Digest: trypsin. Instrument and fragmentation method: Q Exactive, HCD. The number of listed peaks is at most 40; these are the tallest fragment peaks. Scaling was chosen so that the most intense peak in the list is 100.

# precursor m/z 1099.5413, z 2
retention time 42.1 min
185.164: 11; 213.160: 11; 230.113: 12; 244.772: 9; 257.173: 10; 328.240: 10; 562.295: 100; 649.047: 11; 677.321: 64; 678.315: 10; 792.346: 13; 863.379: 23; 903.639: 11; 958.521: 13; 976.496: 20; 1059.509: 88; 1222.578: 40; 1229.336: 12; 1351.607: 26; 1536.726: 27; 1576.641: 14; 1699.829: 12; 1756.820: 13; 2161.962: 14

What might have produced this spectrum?
IVTQGYGKEYPVADN[+0.9840]GSVSGR
Confidence: 99%

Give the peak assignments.
- y_6, 562.30
- y_11, 1059.51
- y_7, 677.32
- y_12, 1222.58
- y_15, 1536.73
- y_13, 1351.61
- y_9, 863.38
- b_9, 976.50
- y_17, 1756.82
- y_8, 792.35
- internal TQ, 230.11
- a_2, 185.16
- b_2, 213.16